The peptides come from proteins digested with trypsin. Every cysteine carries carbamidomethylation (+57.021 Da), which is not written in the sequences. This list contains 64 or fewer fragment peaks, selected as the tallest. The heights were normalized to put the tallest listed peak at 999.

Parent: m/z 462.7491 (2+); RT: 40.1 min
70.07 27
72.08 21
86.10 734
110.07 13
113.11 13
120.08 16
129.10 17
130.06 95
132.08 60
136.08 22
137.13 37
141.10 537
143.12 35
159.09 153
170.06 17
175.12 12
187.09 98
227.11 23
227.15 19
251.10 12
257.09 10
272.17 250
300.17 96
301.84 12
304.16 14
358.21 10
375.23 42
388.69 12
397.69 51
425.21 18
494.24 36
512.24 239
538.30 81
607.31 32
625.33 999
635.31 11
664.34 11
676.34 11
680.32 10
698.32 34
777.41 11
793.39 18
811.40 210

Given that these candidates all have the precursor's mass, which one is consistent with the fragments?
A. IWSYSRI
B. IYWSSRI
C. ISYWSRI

A: IWSYSRI.

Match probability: 99%
Matched peaks: 625.33 (y5), 86.10 (imm(L/I)), 272.17 (a2), 811.40 (y6), 159.09 (imm(W)), 300.17 (b2), 538.30 (y4), 397.69 (y6-NH3++), 375.23 (y3), 494.24 (internal SYSR), 607.31 (y5-H2O), 136.08 (imm(Y)), 793.39 (b6), 304.16 (y5-H2O++), 388.69 (b6-NH3++), 251.10 (internal SY), 358.21 (y3-NH3)